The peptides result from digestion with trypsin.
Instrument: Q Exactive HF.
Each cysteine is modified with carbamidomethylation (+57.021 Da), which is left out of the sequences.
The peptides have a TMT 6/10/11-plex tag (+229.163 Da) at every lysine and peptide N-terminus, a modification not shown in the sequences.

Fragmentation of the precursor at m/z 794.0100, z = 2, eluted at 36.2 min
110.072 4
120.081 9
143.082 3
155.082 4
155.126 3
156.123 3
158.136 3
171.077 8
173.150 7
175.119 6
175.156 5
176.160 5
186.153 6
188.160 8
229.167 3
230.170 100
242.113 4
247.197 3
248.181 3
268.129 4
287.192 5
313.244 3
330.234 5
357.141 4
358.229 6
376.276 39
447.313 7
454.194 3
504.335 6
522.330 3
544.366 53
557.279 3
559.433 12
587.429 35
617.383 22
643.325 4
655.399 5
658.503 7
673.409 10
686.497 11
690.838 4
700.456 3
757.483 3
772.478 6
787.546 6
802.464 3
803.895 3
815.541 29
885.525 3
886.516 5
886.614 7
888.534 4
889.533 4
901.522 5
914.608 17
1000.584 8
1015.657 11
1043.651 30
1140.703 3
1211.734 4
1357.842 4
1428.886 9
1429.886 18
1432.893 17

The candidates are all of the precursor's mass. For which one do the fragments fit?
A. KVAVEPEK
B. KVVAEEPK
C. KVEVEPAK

C
Ion matches (b and y): 6 for A, 7 for B and 15 for C.

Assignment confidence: confident
Interpreted peaks: {"230.170": "whole tag", "544.366": "y3", "376.276": "y1", "587.429": "b1", "1043.651": "b5", "815.541": "b3", "914.608": "b4", "559.433": "a1", "1015.657": "a5", "686.497": "b2", "673.409": "y4", "1000.584": "y7", "886.614": "a4", "447.313": "y2", "658.503": "a2", "772.478": "y5", "787.546": "a3", "901.522": "y6", "655.399": "y4-H2O", "1211.734": "b7", "522.330": "b5^2+", "1140.703": "b6"}